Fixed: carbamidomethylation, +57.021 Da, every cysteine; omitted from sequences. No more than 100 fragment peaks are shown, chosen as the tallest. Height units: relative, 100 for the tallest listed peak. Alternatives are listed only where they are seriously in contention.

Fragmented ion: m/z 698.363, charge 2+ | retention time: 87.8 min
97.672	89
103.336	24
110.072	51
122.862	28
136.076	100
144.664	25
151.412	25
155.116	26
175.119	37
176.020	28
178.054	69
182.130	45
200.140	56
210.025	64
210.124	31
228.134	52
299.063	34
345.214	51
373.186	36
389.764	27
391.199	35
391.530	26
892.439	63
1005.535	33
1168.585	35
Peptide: QVYLPYDTAPTK [fairly confident, 90%]
Formula: C65H98N14O20 | Explained intensity: 45% | Bond coverage: 4 of 11 | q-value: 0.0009 | Protein match: Uncharacterized protein (LtaPh_0700700, A0A640K9E5) | Taxon: Leishmania tarentolae | Measured neutral mass: 1394.711 Da | Order not fixed by the main ion series: Q1-V2, P5-A9, P10-K12
Ion assignments:
136.08: imm. Y
200.14: a2
210.12: b2-H2O
228.13: b2
345.21: y3
373.19: b3-H2O
391.20: b3
892.44: y8
1005.54: y9
1168.59: y10

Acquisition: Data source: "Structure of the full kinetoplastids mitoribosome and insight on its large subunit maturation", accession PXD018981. The study's record names Leishmania tarentolae and Trypanosoma cruzi cruzi. The digesting enzyme was trypsin. The spectra were recorded on Q Exactive.